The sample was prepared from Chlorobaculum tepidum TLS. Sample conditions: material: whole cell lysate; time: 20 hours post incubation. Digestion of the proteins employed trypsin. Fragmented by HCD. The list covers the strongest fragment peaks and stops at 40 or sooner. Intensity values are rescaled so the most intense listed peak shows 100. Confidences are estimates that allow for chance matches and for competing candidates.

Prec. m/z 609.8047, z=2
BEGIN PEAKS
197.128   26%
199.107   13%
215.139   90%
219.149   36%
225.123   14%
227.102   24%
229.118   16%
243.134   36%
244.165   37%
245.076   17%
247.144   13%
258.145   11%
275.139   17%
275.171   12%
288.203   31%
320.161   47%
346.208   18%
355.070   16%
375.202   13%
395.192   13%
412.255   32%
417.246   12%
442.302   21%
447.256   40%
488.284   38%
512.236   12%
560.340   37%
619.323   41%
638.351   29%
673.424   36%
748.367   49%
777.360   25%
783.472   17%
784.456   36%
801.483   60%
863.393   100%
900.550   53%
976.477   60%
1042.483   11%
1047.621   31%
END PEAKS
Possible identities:
1. ELLDEMAELR	confident
Mods: none; Calculated mass: 1217.5962 Da; Error: -1.1 ppm; Bonds covered: 7 of 9; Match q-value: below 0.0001; Neutral mass: 1217.595 Da; Order not shown by the fragments: E1-L2, L9-R10
Assignments:
- 215.139: a2
- 225.123: b2-H2O
- 243.134: b2
- 288.203: y2
- 417.246: y3
- 488.284: y4
- 619.323: y5
- 748.367: y6
- 863.393: y7
- 976.477: y8
Probable second peptide in the scan: TAFVQLLTAQK/2 at m/z 610.36, with y2 275.171, b3 320.161, y3 346.208, y4 447.256, y5 560.340, y6 673.424, y7 801.483, y8 900.550, y9 1047.621